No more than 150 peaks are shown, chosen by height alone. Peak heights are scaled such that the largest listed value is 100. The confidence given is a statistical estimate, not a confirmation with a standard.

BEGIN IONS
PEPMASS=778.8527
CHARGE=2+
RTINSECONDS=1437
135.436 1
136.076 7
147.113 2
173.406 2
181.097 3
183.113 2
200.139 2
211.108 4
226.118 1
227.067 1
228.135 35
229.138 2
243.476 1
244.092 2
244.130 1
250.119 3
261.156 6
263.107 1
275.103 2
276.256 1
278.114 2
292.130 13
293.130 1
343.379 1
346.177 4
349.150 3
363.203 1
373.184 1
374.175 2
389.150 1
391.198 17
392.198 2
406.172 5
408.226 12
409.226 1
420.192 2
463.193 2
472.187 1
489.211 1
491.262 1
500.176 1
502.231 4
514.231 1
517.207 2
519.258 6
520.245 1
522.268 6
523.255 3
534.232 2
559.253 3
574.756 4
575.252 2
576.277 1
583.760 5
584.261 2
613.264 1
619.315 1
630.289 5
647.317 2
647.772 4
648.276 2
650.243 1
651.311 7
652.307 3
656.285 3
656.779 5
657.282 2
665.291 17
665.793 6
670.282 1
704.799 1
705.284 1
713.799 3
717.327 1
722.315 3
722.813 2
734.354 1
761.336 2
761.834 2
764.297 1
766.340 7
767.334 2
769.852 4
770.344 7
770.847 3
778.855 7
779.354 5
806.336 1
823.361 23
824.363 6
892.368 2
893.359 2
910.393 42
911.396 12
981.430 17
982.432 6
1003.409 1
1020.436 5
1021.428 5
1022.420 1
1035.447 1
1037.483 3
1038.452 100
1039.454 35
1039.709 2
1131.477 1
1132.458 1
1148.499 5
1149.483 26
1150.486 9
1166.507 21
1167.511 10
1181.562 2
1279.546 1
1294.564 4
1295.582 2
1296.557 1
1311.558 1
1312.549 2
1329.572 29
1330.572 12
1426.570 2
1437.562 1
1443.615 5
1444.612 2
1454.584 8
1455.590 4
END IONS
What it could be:
1) INYQGASGN[Deamidated]ENFNK (98%)
Modified residues: deamidation on N9; Chemical formula: C66H97N19O25; Precursor error: +0.4 ppm; Matched intensity: 87%; Source protein: Leucine-binding protein domain-containing protein (FEAC_21700, A0A0D8FSZ8); Position in protein: 387-400; Taxon: Ferrimicrobium acidiphilum; Residues whose order the peaks leave open: none
Matched peaks:
m/z 136.076: immonium Y
m/z 147.113: y1+
m/z 200.139: a2+
m/z 211.108: b2-NH3+
m/z 228.135: b2+
m/z 229.138: b2+ isotope
m/z 244.092: internal-EN
m/z 244.130: y2-NH3+
m/z 250.119: internal-NY-CO
m/z 261.156: y2+
m/z 278.114: internal-NY
m/z 292.130: internal-YQ
m/z 293.130: internal-YQ isotope
m/z 349.150: internal-YQG
m/z 363.203: a3+
m/z 373.184: b3-H2O+
m/z 374.175: b3-NH3+
m/z 391.198: b3+
m/z 392.198: b3+ isotope
m/z 406.172: internal-NYQ
m/z 408.226: y3+
m/z 409.226: y3+ isotope
m/z 420.192: internal-YQGA
m/z 463.193: internal-NYQG
m/z 491.262: a4+
m/z 502.231: b4-NH3+
m/z 519.258: b4+
m/z 522.268: y4+
m/z 559.253: b5-NH3+
m/z 574.756: y11-H2O++
m/z 576.277: b5+
m/z 583.760: y11++
m/z 584.261: y11++ isotope
m/z 630.289: b6-NH3+
m/z 647.317: b6+
m/z 651.311: y5+
m/z 656.285: y12-H2O++
m/z 656.779: y12-NH3++
m/z 657.282: y12-NH3++ isotope
m/z 665.291: y12++
m/z 665.793: y12++ isotope
m/z 713.799: y13-NH3++
m/z 717.327: b7-NH3+
m/z 722.315: y13++
m/z 722.813: y13++ isotope
m/z 734.354: b7+
m/z 766.340: y6+
m/z 769.852: parent-H2O++
m/z 770.344: parent-NH3++
m/z 770.847: parent-NH3++ isotope
m/z 778.855: parent++
m/z 779.354: parent++ isotope
m/z 806.336: y7-NH3+
m/z 823.361: y7+
m/z 824.363: y7+ isotope
m/z 893.359: y8-NH3+
m/z 910.393: y8+
m/z 911.396: y8+ isotope
m/z 981.430: y9+
m/z 982.432: y9+ isotope
m/z 1020.436: y10-H2O+
m/z 1035.447: b10+
m/z 1038.452: y10+
m/z 1039.454: y10+ isotope
m/z 1131.477: b11-H2O+
m/z 1132.458: b11-NH3+
m/z 1148.499: y11-H2O+
m/z 1149.483: b11+
m/z 1150.486: b11+ isotope
m/z 1166.507: y11+
m/z 1167.511: y11+ isotope
m/z 1296.557: b12+
m/z 1311.558: y12-H2O+
m/z 1312.549: y12-NH3+
m/z 1329.572: y12+
m/z 1330.572: y12+ isotope
m/z 1443.615: y13+
m/z 1444.612: y13+ isotope

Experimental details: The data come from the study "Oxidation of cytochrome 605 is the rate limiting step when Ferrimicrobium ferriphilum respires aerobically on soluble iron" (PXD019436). Species of origin: Ferrimicrobium acidiphilum DSM 19497. Conditions of this sample: strain: DSM 19497; material: cells. The proteins were cleaved with trypsin. Acquisition details: instrument Orbitrap Fusion, fragmentation HCD.